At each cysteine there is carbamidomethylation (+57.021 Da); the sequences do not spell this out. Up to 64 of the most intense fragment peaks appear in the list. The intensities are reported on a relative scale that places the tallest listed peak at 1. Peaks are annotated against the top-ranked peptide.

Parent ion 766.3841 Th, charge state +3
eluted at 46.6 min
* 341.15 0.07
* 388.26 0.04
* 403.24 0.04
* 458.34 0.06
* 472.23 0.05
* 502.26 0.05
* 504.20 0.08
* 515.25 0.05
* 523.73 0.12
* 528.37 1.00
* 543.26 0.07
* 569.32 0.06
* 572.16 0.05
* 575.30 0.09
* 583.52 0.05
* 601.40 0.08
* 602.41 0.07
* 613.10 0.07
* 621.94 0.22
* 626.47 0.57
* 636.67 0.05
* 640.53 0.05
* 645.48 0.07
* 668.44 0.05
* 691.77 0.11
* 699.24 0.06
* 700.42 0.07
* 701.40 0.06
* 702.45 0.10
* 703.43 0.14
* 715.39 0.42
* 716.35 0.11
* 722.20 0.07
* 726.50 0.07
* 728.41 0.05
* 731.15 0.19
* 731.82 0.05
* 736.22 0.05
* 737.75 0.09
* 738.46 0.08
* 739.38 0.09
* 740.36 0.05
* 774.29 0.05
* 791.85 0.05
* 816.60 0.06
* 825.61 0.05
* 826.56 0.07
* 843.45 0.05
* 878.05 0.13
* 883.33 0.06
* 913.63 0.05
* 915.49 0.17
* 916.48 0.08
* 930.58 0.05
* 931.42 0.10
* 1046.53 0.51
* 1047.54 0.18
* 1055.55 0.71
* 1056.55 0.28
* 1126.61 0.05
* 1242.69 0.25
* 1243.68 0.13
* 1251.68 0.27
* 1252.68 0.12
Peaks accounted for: 715.39 [y7], 843.45 [y8], 1055.55 [y10], 528.37 [y10++], 1251.68 [y12], 626.47 [y12++], 691.77 [y13++], 878.05 [y17++], 913.63 [y18++], 472.23 [b5], 543.26 [b6], 915.49 [b10], 458.34 [b10++], 1046.53 [b11], 523.73 [b11++], 1242.69 [b13], 621.94 [b13++], 791.85 [b16++], 601.40 [y6-NH3], 1126.61 [b12-NH3], 716.35 [y7 M+1], 916.48 [b10 M+1], 1047.54 [b11 M+1], 1056.55 [y10 M+1], 1243.68 [b13 M+1], 1252.68 [y12 M+1]
Call: KQSGAAPFGAMPVPDQPPSASEK
How sure: fairly high
PTMs: none; Theoretical neutral mass: 2296.1158 Da; Mass error: +6.4 ppm; Share of listed intensity explained: 70%; Cleavages seen: 7 of 22; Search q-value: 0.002; Protein: Catenin delta 2 (Ctnnd2, F1M787); Protein positions: 5-27; Order taken from the database: K1-A5, P7-A10, P12-V13, P14-D15, P17-K23

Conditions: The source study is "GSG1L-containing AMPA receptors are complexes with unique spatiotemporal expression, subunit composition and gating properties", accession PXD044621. This sample is of Rattus norvegicus origin. Recorded for this sample: material: brain membranes; extract: affinity purified protein complexes, in-gel tryptic digest. The protease here was trypsin. Instrument | LTQ Orbitrap Elite. MS2 resolution: low (0.5 m/z tolerance).